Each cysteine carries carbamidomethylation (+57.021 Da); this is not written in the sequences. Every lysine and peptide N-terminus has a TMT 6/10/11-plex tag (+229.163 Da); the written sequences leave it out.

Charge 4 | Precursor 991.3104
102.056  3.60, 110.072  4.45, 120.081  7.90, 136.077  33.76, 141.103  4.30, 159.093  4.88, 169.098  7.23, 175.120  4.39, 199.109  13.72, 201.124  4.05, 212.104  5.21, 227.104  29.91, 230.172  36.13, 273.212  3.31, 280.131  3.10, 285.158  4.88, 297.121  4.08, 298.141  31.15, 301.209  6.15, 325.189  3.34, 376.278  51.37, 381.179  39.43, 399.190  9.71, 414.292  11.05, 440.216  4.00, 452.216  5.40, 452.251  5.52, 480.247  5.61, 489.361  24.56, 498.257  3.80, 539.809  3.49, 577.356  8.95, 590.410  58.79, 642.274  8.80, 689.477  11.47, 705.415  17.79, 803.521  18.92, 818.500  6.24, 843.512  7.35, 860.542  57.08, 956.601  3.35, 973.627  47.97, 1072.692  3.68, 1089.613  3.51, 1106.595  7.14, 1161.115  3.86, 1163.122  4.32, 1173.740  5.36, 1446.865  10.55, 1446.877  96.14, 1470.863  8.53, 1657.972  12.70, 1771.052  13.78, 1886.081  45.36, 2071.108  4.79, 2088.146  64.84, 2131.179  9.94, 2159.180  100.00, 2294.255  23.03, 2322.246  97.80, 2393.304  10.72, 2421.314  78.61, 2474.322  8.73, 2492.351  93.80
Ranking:
1) ALYQLGDVKPNIDSDAYVAPEATVIGNVTLK [confident, 99%]
PTMs: only the fixed ones
Calculated mass: 3961.2021 Da
Backbone bonds with an ion: 24 of 30
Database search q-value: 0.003
Protein match: Carbonic anhydrase / acetyltransferase (H16_A1192, Q0KCD8)
Residues: 2-32
Identified fragments: 376.278 -> y1; 489.361 -> y2; 590.410 -> y3; 689.477 -> y4; 803.521 -> y5; 860.542 -> y6; 973.627 -> y7; 1072.692 -> y8; 1173.740 -> y9; 301.209 -> b1; 414.292 -> b2; 577.356 -> b3; 705.415 -> b4; 818.500 -> b5; 1089.613 -> b8; 1446.877 -> b9; 1657.972 -> b11; 1771.052 -> b12; 1886.081 -> b13; 2088.146 -> b15; 2159.180 -> b16; 2322.246 -> b17; 2421.314 -> b18; 2492.351 -> b19; 843.512 -> y6-NH3; 956.601 -> y7-NH3; 2071.108 -> b15-NH3; 2474.322 -> b19-H2O; 273.212 -> a1; 2131.179 -> a16; 2294.255 -> a17; 2393.304 -> a18; 141.103 -> AP-CO internal; 169.098 -> AP internal; 199.109 -> PE-CO internal; 201.124 -> TV internal; 212.104 -> PN internal; 227.104 -> PE internal; 280.131 -> APE-H2O internal; 285.158 -> IGN internal; 298.141 -> APE internal; 325.189 -> PNI internal; 399.190 -> PEAT internal; 440.216 -> PNID internal; 498.257 -> PEATV internal; 642.274 -> PNIDSD internal; 102.056 -> E immonium; 136.077 -> Y immonium; 230.172 -> tag ion

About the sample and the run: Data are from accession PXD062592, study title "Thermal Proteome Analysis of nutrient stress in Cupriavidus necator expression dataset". This sample is of Cupriavidus necator H16 origin. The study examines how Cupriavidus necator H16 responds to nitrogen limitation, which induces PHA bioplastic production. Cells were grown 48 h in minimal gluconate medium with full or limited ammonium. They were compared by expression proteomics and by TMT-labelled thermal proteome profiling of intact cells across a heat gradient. Experimental condition: strain: H16; material: cells. The digestion used trypsin. The instrument was Q Exactive. Fragments with a clear isotope pattern were recalculated as singly charged ions.